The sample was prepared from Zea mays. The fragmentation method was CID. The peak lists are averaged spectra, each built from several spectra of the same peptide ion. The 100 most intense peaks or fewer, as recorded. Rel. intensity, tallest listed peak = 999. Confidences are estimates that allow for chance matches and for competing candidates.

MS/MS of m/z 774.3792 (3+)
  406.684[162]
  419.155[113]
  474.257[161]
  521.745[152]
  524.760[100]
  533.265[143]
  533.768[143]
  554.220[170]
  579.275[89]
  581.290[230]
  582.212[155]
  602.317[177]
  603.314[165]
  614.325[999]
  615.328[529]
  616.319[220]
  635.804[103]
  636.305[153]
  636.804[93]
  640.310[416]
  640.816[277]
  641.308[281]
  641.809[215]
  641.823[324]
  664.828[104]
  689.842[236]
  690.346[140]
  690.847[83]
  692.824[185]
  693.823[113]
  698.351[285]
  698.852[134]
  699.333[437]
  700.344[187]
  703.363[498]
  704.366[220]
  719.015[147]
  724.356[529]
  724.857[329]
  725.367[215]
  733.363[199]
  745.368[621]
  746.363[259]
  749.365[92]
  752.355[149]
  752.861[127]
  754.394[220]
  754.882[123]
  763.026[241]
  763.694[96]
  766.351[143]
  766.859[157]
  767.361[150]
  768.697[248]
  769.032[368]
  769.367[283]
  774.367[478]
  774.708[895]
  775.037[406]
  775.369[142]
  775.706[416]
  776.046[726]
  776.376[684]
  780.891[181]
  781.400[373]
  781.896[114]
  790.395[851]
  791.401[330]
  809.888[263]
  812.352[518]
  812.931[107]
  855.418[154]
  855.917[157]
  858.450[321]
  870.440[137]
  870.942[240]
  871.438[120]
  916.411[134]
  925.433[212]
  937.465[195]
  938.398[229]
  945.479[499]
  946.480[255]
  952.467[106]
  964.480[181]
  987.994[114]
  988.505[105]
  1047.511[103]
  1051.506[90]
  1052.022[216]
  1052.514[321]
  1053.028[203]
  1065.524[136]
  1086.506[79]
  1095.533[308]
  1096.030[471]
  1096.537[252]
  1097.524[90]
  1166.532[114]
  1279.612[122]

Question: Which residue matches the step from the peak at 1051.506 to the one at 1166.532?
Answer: A difference of 115.026 is observed; it matches aspartate (D), residue mass 115.027.

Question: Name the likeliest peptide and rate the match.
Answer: MSEAYPHLILDNFSTQIGER [secure, 99%]

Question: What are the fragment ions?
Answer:
| m/z | ion |
|---|---|
| 419.155 | b4 |
| 474.257 | y4 |
| 521.745 | b9++ |
| 554.220 | a5 |
| 582.212 | b5 |
| 602.317 | y5 |
| 635.804 | b11++ |
| 636.305 | b11++ 13C |
| 636.804 | b11++ 13C2 |
| 640.310 | y11++ |
| 640.816 | y11++ 13C |
| 641.308 | y11++ 13C2 |
| 641.809 | y11++ 13C3 |
| 692.824 | b12++ |
| 703.363 | y6 |
| 704.366 | y6 13C |
| 766.351 | b13++ |
| 766.859 | b13++ 13C |
| 767.361 | b13++ 13C2 |
| 768.697 | precursor-NH3+++ |
| 769.032 | precursor-NH3+++ 13C |
| 769.367 | precursor-NH3+++ 13C2 |
| 774.367 | precursor+++ |
| 774.708 | precursor+++ 13C |
| 775.037 | precursor+++ 13C2 |
| 775.369 | precursor+++ 13C3 |
| 790.395 | y7 |
| 791.401 | y7 13C |
| 870.440 | y15++ |
| 870.942 | y15++ 13C |
| 871.438 | y15++ 13C2 |
| 937.465 | y8 |
| 1051.506 | y9 |
| 1052.022 | y18++ |
| 1052.514 | y18++ 13C |
| 1053.028 | y18++ 13C2 |
| 1095.533 | y19++ |
| 1096.030 | y19++ 13C |
| 1096.537 | y19++ 13C2 |
| 1166.532 | y10 |
| 1279.612 | y11 |

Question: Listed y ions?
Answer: y4, y5, y6, y7, y8, y9, y10, y11, y15, y18 and y19.